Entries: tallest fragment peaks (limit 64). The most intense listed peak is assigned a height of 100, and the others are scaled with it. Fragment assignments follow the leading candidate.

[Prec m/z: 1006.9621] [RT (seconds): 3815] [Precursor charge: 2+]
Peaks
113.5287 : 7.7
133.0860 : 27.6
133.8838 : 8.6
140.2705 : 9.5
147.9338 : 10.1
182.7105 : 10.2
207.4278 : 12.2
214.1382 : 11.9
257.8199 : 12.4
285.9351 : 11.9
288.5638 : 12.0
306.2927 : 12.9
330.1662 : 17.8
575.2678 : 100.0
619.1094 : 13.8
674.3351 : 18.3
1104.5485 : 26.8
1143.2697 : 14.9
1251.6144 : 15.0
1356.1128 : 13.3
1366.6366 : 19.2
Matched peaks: 575.2678 y5, 674.3351 y6 +V, 1104.5485 y10, 1251.6144 y11 +F, 1366.6366 y12 +D, 330.1662 internal-SEL
Candidate: STESELDFTTEVVPDDTK
Confidence: fairly confident
Alternatives: -
Molecular formula: C85H133N19O37 | Precursor error: -0.7 ppm | Share of listed intensity explained: 51% | Cleavages seen: 5 of 17 | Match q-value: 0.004 | Organism: Streptococcus pneumoniae | Precursor neutral mass: 2011.910 Da | Residues the ladder does not order: S1-L6, T9-V12, P14-K18

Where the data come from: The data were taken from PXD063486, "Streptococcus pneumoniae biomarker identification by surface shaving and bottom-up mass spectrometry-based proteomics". Species sampled: Streptococcus pneumoniae. Experimental condition: strain: CCUG 17113; material: intact cells (surface-shaved peptides); medium: Columbia agar with 5% horse blood; time: 18 h (stationary phase); extract: trypsin surface shaving; method: Orbitrap Fusion Lumos, DDA. Peptides were generated by digestion with trypsin.